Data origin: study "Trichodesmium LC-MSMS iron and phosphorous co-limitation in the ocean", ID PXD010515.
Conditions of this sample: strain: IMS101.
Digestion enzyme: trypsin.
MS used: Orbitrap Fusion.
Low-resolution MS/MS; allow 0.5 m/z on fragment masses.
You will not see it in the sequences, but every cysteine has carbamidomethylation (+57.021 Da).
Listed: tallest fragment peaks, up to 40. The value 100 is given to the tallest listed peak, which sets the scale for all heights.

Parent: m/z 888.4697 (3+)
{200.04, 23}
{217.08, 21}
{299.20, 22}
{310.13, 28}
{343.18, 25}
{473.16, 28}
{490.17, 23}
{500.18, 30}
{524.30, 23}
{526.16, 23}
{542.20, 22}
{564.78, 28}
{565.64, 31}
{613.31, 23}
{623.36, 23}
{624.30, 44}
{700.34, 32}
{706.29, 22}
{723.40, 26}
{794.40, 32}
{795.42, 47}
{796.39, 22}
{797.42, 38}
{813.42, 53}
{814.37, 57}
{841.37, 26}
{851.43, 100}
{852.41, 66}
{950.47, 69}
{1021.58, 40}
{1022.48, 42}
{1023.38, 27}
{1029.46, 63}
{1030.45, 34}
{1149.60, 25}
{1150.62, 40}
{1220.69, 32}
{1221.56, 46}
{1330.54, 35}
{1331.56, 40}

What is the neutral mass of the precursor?
The neutral mass is 2662.387 Da, from (m/z − 1.00728) × 3.

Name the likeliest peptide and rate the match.
QTIM[Oxidation]PLLSEVSDIAQAVGAVNTVYK, 99%

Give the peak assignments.
- y2, 310.13
- y5, 624.30
- y6, 723.40
- y7, 794.40
- y8, 851.43
- y9, 950.47
- y10, 1021.58
- y11, 1149.60
- y12, 1220.69
- b3, 343.18
- b4, 490.17
- b6, 700.34
- b7, 813.42
- b9, 1029.46
- b10++, 564.78
- b12, 1330.54
- y6-NH3, 706.29
- b4-NH3, 473.16
- b7-H2O, 795.42
- y8 M+1, 852.41
- b9 M+1, 1030.45

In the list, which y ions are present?
y2, y5, y6, y7, y8, y9, y10, y11 and y12.

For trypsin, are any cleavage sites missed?
None were missed.